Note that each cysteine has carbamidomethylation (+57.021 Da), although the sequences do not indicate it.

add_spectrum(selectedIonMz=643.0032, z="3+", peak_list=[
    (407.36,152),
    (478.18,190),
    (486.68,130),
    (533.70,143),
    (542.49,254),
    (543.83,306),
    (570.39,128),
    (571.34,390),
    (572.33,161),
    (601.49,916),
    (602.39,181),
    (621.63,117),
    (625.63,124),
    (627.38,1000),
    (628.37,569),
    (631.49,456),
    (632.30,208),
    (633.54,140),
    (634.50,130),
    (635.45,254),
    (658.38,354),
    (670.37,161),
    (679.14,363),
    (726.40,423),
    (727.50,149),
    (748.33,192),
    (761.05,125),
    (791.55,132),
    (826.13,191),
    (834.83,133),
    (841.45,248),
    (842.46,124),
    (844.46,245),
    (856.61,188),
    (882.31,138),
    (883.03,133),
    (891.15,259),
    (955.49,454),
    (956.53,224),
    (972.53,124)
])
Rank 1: KLTDLSWQNDVGYFIK
Reliability: high
Close rivals: n/a
Chemical formula: C90H135N21O26; Theoretical neutral mass: 1925.9887 Da; Intensity explained: 66%; Cleavages seen: 9 of 15; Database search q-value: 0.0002; Neutral mass: 1925.988 Da
Peak assignments:
407.36 → y(3)
486.68 → b(8)++
542.49 → y(9)++
543.83 → b(9)++
570.39 → y(4)
571.34 → b(5)
572.33 → b(5) iso1
601.49 → b(10)++
627.38 → y(5)
635.45 → y(10)++
658.38 → b(6)
679.14 → y(11)++ or b(12)++
726.40 → y(6)
727.50 → y(6) iso1
761.05 → b(13)++
841.45 → y(7)
842.46 → y(7) iso1
844.46 → b(7)
891.15 → b(15)++ or y(15)-H2O++
955.49 → y(8)
956.53 → y(8) iso1
972.53 → b(8)

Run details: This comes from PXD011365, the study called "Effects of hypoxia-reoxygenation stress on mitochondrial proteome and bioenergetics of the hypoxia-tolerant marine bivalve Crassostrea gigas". Derived from Magallana gigas. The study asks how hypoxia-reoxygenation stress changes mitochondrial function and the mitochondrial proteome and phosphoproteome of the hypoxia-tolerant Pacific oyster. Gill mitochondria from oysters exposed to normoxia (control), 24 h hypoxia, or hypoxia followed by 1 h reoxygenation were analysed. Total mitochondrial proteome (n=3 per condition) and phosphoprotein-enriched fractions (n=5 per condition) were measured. Sample details: material: gill mitochondria; extract: phosphoprotein-enriched mitochondrial proteins. Cleaved with trypsin. Expect fragment mass errors of up to 0.5 m/z.